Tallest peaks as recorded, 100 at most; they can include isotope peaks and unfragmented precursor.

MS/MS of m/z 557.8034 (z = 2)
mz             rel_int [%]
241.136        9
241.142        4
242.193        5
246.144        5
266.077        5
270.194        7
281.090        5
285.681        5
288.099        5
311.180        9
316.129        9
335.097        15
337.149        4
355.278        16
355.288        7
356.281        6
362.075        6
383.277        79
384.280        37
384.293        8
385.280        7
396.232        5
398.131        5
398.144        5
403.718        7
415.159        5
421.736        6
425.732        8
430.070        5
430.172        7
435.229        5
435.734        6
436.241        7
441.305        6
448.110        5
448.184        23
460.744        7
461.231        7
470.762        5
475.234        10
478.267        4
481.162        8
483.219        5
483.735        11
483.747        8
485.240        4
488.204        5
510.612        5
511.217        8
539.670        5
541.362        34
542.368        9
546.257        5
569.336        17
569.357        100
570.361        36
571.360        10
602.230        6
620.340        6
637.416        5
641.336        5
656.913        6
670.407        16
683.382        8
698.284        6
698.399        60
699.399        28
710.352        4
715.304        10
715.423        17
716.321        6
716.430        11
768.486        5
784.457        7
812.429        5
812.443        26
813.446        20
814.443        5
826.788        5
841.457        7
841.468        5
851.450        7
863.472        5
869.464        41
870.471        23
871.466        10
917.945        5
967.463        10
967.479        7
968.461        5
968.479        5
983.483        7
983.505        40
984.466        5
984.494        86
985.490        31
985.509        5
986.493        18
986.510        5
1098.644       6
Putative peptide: RLLWENGNL
Chance of being right: 0.99
Mods: none
Formula: C50H79N15O14
Monoisotopic mass: 1113.5931 Da
Precursor mass error: -0.8 ppm
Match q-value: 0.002
Protein: Complement C3 (C3, P01027)
Protein positions: 1310-1318
Protein's organism: Mus musculus
Order not shown by the fragments: R1-L2
Fragment assignments: 246.144 (y2); 270.194 (b2); 316.129 (WE internal); 355.278 (a3); 356.281 (a3 iso1); 383.277 (b3); 384.280 (b3 iso1); 385.280 (b3 iso2); 415.159 (ENGN internal); 430.172 (WEN internal); 483.747 (b8-NH3 2+); 541.362 (a4); 542.368 (a4 iso1); 546.257 (y5); 569.357 (b4); 570.361 (b4 iso1); 571.360 (b4 iso2); 670.407 (a5); 698.399 (b5); 699.399 (b5 iso1); 715.304 (y6-NH3); 812.443 (b6); 813.446 (b6 iso1); 814.443 (b6 iso2); 841.468 (a7); 851.450 (b7-H2O); 869.464 (b7); 870.471 (b7 iso1); 983.505 (b8)

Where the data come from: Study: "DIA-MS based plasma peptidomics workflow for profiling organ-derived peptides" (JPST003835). Sample: Mus musculus. Experimental condition: material: plasma; extract: endogenous peptide extract. There was no protease digestion in this experiment. Run on timsTOF HT.